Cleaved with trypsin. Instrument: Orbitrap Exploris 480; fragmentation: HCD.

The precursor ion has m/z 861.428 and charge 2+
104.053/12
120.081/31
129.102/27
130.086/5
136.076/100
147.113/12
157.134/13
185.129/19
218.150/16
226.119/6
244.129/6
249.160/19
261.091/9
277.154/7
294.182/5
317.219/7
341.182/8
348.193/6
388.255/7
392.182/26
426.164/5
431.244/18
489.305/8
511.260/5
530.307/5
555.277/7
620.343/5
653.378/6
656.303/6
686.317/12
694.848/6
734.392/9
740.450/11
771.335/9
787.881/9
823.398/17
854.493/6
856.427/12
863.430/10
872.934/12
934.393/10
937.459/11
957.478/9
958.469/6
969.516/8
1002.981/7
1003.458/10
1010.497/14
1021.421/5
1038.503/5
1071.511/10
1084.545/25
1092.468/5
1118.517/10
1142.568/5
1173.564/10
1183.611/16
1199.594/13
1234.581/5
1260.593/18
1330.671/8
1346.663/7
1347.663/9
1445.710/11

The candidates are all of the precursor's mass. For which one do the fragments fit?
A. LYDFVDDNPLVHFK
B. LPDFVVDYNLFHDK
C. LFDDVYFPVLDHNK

A

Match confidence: 0.90
Fragment ions: 120.081 = immonium F | 129.102 = y1-H2O | 130.086 = y1-NH3 | 136.076 = immonium Y | 147.113 = y1 | 249.160 = a2 | 277.154 = b2 | 294.182 = y2 | 392.182 = b3 | 426.164 = internal YDF | 431.244 = y3 | 530.307 = y4 | 740.450 = y6 | 854.493 = y7 | 969.516 = y8 | 1084.545 = y9 | 1183.611 = y10 | 1330.671 = y11 | 1445.710 = y12
Apparently also in the isolation window: IAYPDKWEDYSAMEVAADKSYFENMTAVAK/4 at m/z 861.65, with 185.129 = b2 | 218.150 = y2 | 317.219 = y3 | 348.193 = b3 | 388.255 = y4 | 489.305 = y5 | 620.343 = y6 | 734.392 = y7 | 863.430 = y8 | 1010.497 = y9 | 1118.517 = b9 | 1173.564 = y10 | 1260.593 = y11